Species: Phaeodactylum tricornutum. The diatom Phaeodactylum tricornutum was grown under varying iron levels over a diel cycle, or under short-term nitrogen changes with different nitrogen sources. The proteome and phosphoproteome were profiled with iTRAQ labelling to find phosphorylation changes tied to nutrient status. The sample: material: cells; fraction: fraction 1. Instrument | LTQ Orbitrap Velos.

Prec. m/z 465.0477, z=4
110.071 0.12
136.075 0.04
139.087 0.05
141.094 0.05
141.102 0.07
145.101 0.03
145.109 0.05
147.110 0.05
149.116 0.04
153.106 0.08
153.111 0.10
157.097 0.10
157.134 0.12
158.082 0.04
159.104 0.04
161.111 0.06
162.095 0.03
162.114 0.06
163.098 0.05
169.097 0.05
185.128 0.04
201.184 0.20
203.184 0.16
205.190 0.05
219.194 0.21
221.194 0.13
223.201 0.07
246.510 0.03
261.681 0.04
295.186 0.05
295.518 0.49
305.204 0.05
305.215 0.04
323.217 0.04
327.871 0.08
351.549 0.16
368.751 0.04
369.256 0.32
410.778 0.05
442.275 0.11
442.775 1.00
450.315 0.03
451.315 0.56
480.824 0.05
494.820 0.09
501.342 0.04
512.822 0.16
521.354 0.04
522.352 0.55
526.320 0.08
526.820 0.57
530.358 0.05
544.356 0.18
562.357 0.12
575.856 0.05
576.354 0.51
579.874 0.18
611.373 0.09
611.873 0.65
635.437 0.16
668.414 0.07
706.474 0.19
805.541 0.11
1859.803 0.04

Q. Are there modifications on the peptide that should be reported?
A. The answer is yes: an iTRAQ 8-plex tag on the N-terminus, an iTRAQ 8-plex tag on K1, oxidation on M2 and an iTRAQ 8-plex tag on K9.

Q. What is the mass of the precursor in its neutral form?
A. Take the m/z, subtract 1.00728, multiply what remains by 4, and you get 1856.162 Da.

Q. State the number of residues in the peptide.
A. Number of residues: 9.

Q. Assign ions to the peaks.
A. 451.315 (y1 +K(+304.21)), 522.352 (y2 +A), 261.681 (y2(2+)), 635.437 (y3 +L), 706.474 (y4 +A), 805.541 (y5 +V), 369.256 (b1(2+) +(+304.21)-K(+304.21)), 442.775 (b2(2+) +M(+15.99)), 526.820 (b4(2+) +PA), 576.354 (b5(2+) +V), 611.873 (b6(2+) +A), 668.414 (b7(2+) +L), 141.102 (internal-PA-CO), 157.134 (internal-AL-CO), 169.097 (internal-PA), 185.128 (internal-AL), 305.215 (tag ion)

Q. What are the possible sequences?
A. (+304.21)-K(+304.21)M(+15.99)PAVALAK(+304.21) (confident, 99%)

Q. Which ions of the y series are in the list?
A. y1, y2, y3, y4 and y5.